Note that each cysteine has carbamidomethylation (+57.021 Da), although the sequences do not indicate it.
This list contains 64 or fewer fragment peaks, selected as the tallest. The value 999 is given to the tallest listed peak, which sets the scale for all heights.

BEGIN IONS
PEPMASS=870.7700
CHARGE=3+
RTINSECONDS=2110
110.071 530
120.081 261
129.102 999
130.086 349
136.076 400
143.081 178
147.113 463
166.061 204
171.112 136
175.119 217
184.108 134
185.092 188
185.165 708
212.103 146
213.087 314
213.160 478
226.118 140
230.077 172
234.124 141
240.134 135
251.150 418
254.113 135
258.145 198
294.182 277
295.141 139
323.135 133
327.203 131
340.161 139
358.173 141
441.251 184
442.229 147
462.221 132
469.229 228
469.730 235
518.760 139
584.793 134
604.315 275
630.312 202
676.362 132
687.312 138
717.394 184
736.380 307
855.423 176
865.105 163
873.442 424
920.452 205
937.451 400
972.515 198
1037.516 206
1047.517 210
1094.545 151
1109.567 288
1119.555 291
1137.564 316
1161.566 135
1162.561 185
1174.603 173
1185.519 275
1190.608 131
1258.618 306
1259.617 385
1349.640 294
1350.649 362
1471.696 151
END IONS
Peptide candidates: none found
Precursor neutral mass: 2609.288 Da

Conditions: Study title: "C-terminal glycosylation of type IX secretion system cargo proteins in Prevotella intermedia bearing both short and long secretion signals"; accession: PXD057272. Sampled organism(s): Prevotella intermedia ATCC 25611 = DSM 20706. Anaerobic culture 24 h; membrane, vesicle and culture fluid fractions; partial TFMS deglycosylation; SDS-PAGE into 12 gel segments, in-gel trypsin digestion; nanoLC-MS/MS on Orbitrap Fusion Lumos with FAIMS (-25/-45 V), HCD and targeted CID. Conditions of this sample: strain: ATCC 25611; medium: brain-heart infusion and tryptic soy broth with hemin, vitamin K and cysteine; time: 24 h growth. The peptides come from proteins digested with trypsin. Spectra were acquired on Orbitrap Fusion Lumos.